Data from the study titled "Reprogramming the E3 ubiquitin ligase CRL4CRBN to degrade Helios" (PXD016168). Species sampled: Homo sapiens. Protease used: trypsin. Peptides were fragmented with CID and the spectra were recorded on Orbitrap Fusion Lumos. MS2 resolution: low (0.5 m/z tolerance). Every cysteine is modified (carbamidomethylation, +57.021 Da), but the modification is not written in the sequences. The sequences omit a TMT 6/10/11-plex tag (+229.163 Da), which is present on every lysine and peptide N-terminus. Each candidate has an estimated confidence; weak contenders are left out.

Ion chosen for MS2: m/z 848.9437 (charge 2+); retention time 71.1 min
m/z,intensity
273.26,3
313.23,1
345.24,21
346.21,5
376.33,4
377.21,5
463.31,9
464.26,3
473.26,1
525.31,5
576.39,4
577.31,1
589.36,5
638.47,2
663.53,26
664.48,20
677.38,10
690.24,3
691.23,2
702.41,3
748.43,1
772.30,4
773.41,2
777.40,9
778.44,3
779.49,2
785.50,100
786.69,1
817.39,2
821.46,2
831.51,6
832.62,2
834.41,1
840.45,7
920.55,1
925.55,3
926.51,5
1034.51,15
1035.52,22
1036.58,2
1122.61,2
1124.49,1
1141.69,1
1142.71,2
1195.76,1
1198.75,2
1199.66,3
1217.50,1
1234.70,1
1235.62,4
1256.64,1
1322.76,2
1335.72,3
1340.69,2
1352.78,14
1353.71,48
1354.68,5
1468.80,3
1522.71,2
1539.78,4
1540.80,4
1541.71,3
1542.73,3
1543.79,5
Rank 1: DPGGSEFDSISK
Reliability: 0.99
Could also be: none close
Modified residues: only the fixed ones
Precursor error: +0.4 ppm
Explained intensity: 25%
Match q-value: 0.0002
From protein: Protein ILRUN (ILRUN, Q9H6K1)
Measured neutral mass: 1695.873 Da
Order not fixed by the main ion series: P2-E6, F7-D8
Peak labels: 345.24 [b1] | 376.33 [y1] | 463.31 [y2] | 464.26 [y2 M+1] | 576.39 [y3] | 577.31 [y3 M+1] | 663.53 [y4] | 772.30 [b6] | 773.41 [b6 M+1] | 925.55 [y6] | 1034.51 [b8] | 1234.70 [b10] | 1335.72 [y11-NH3] | 1352.78 [y11]